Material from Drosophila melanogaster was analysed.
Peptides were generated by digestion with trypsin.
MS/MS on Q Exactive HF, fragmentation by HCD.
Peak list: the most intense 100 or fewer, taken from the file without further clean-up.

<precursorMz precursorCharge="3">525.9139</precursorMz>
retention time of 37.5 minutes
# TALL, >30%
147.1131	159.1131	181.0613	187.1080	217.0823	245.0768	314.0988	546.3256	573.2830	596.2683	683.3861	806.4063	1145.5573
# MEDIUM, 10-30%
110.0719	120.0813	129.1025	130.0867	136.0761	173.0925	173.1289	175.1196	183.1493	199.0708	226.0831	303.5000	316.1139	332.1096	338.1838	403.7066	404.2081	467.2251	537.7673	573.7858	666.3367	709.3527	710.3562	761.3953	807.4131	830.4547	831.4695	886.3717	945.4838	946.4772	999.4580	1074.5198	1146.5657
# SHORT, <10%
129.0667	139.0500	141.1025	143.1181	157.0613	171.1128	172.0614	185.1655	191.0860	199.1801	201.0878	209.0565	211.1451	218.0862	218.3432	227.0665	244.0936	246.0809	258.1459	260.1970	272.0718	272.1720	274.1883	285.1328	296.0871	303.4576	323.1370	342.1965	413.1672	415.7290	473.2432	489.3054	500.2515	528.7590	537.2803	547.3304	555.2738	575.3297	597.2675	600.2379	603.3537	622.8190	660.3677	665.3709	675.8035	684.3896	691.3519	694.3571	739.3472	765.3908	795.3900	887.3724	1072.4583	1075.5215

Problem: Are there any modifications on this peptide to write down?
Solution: None.

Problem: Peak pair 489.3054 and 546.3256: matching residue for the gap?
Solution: It works out to 57.0202, which fits glycine (G) (residue mass 57.0215).

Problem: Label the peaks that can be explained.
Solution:
147.1131  y1 +K
260.1970  y2 +I
489.3054  y4 +TQ
546.3256  y5 +G
683.3861  y6 +H
342.1965  y6^2+
830.4547  y7 +F
415.7290  y7^2+
945.4838  y8 +D
473.2432  y8^2+
1074.5198  y9 +E
537.7673  y9^2+
1145.5573  y10 +A
573.2830  y10^2+
622.8190  y11^2+ +V
666.3367  y12^2+ +S
245.0768  b2 +DE
332.1096  b3 +S
129.1025  y1-18
130.0867  y1-17
665.3709  y6-18
528.7590  y9-18^2+
227.0665  b2-18
314.0988  b3-18
413.1672  b4-18
217.0823  a2
143.1181  internal-VA-28
159.1131  internal-SV-28
171.1128  internal-VA
173.0925  internal-AE-28
187.1080  internal-SV
201.0878  internal-AE
258.1459  internal-SVA
285.1328  internal-FH
316.1139  internal-AED
110.0719  imm(H)
120.0813  imm(F)
218.0862  a2 13C
246.0809  b2 13C
547.3304  y5 13C
573.7858  y10^2+ 13C
684.3896  y6 13C
1075.5215  y9 13C
1146.5657  y10 13C

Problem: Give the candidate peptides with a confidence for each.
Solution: DESVAEDFHGTQIK
Estimated confidence: 99%
Could also be: none

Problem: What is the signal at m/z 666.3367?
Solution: The ion y12^2+ gives the peak at m/z 666.3367; it corresponds to the last 12 residues (SVAEDFHGTQIK), charge 2+.

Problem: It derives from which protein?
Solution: Prolyl endopeptidase (Dmel\CG5355, Q9VKW5), residues 56 to 69 (other genes whose proteins hold it: 1).

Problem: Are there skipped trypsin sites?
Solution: Missed cleavages: none.

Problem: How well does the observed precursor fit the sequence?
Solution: Against the calculated m/z of 525.9144, the error is -0.9 ppm.